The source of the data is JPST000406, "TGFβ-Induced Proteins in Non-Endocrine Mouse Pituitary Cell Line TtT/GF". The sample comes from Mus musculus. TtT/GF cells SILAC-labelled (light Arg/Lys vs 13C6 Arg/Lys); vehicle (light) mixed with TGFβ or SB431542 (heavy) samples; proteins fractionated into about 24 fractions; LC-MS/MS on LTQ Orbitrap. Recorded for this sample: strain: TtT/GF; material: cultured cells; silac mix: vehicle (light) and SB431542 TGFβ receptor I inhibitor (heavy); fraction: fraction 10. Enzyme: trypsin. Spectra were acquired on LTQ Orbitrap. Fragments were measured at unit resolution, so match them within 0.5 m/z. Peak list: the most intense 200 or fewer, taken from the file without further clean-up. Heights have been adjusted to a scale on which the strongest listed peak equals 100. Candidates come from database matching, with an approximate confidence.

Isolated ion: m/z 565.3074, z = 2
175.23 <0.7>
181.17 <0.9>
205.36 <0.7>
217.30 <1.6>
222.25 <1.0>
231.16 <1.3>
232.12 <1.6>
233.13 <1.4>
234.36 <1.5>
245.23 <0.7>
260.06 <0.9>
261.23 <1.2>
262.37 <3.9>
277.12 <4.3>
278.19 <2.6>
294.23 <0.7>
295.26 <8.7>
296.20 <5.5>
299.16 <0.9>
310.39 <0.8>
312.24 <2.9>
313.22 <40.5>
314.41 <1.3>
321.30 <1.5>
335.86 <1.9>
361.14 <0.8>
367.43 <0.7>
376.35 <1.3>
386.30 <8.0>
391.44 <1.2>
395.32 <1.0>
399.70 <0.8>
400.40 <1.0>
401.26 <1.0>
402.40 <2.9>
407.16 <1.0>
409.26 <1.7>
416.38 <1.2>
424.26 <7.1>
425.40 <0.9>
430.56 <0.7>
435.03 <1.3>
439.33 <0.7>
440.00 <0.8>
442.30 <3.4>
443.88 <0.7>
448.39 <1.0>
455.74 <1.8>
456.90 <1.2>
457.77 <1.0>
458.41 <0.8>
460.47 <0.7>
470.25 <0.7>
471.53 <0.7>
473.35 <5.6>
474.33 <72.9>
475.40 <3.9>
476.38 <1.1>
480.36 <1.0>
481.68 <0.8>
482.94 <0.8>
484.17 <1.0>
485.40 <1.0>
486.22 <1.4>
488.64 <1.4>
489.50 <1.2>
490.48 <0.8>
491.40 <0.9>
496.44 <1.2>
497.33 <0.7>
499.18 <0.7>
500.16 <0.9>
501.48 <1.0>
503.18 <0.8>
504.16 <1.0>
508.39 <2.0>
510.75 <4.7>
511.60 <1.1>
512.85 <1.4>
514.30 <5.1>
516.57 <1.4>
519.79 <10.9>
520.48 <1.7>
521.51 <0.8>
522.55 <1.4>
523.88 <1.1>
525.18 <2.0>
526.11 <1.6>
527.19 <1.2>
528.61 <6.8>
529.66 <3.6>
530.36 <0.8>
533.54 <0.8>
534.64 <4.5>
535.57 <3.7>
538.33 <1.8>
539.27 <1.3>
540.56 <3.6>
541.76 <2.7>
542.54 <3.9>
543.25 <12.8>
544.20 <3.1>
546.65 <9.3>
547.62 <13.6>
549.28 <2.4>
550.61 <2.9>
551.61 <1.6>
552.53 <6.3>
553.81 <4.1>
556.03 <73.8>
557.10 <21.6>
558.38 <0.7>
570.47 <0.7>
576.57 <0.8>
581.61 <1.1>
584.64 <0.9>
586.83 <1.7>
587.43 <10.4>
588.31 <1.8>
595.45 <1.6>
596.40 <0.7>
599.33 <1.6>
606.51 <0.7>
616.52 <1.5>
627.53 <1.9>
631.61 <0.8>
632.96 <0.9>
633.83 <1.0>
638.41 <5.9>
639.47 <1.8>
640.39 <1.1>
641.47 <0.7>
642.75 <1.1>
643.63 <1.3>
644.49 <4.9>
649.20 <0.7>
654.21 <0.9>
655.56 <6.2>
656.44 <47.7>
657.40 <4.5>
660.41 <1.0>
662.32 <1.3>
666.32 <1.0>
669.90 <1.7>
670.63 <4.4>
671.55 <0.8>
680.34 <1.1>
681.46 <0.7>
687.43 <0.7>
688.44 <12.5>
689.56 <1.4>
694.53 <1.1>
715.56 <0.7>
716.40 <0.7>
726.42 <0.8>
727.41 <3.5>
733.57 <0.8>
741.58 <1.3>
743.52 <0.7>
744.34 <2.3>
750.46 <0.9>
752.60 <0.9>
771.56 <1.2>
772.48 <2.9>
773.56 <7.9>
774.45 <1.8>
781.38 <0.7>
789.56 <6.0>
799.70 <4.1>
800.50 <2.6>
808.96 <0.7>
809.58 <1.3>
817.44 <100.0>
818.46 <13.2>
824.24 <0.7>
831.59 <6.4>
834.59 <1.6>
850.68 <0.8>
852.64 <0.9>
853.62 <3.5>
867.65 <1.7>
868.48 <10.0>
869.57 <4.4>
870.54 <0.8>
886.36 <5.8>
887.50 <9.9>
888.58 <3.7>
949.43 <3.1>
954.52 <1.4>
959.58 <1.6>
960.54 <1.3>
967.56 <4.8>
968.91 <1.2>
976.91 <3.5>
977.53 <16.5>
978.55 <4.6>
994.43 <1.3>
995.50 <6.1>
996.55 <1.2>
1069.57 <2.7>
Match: R[Label:13C(6)]VPDITEC[Carbamidomethyl]K[Label:13C(6)] (0.99)
Molecular formula: C34[13C]12H80N14O16S
Share of listed intensity explained: 57%
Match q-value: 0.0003
Observed mass: 1128.600 Da
Order taken from the database: none
Peak annotations:
262.37	b2
295.26	y2-H2O
313.22	y2
386.30	y6 2+
424.26	y3-H2O
425.40	y3-H2O M+1
442.30	y3
474.33	b4
475.40	b4 M+1
543.25	y4
544.20	y4 M+1
556.03	prec-H2O 2+
587.43	b5
588.31	b5 M+1
638.41	y5-H2O
639.47	y5-H2O M+1
656.44	y5
657.40	y5 M+1
688.44	b6
689.56	b6 M+1
817.44	b7
818.46	b7 M+1
868.48	y7
869.57	y7 M+1
967.56	y8
977.53	b8
978.55	b8 M+1